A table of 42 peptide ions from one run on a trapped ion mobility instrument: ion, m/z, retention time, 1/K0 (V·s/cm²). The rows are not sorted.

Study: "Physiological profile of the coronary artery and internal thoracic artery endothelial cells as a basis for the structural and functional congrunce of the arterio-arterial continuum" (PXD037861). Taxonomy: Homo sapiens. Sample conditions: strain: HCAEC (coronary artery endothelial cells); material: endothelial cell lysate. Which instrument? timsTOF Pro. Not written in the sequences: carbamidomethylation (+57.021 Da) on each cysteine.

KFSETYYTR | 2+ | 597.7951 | 20.8 min | 0.927
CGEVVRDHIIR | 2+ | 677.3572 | 11.4 min | 0.986
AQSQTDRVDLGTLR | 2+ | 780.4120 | 15.9 min | 1.057
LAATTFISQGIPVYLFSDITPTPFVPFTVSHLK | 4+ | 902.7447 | 46.9 min | 1.151
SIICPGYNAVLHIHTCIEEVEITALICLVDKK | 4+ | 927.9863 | 46.6 min | 1.119
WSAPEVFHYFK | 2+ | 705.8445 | 31.1 min | 1.053
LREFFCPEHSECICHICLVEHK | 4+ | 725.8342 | 23.4 min | 0.950
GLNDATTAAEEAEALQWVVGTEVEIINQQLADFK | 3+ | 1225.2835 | 47.6 min | 1.220
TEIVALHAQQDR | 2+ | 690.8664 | 13.0 min | 1.019
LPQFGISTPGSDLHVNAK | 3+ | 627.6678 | 26.0 min | 0.896
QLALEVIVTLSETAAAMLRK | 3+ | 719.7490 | 47.3 min | 1.018
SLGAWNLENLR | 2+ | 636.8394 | 29.7 min | 0.958
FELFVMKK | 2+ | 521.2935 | 24.7 min | 0.873
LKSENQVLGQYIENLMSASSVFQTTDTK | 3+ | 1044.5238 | 45.1 min | 1.092
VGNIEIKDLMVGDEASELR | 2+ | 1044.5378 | 30.4 min | 1.225
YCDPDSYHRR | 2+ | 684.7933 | 7.4 min | 0.953
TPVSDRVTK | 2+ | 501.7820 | 7.1 min | 0.860
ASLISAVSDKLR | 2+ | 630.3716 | 24.5 min | 1.004
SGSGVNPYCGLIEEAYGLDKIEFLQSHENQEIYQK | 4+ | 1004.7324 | 39.8 min | 1.162
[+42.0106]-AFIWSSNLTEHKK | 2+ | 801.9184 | 29.7 min | 1.156
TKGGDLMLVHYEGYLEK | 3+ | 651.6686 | 26.0 min | 0.964
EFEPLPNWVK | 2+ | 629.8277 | 26.8 min | 0.942
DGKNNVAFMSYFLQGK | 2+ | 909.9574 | 34.7 min | 1.141
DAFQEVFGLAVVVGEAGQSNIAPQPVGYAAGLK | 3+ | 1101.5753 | 47.0 min | 1.240
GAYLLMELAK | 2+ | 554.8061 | 32.1 min | 0.897
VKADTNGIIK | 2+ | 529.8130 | 10.0 min | 0.895
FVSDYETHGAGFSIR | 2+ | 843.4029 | 21.2 min | 1.100
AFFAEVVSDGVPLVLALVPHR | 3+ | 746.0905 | 46.9 min | 1.027
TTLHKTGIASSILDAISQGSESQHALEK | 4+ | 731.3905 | 41.7 min | 1.000
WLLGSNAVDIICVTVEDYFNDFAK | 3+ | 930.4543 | 47.6 min | 1.144
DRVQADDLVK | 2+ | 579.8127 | 11.6 min | 0.926
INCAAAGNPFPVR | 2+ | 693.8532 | 19.7 min | 0.985
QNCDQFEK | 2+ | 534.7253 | 7.9 min | 0.875
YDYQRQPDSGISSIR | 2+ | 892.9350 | 15.7 min | 1.123
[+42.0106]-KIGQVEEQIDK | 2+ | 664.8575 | 26.2 min | 0.982
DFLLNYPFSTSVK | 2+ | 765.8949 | 36.1 min | 1.057
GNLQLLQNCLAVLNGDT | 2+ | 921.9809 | 39.8 min | 1.141
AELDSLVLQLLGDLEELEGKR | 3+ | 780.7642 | 47.4 min | 1.027
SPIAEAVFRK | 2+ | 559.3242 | 17.0 min | 0.926
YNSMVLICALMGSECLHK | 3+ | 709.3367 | 39.4 min | 0.962
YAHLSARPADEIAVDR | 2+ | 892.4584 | 15.6 min | 1.129
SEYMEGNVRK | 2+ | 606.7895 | 8.2 min | 0.923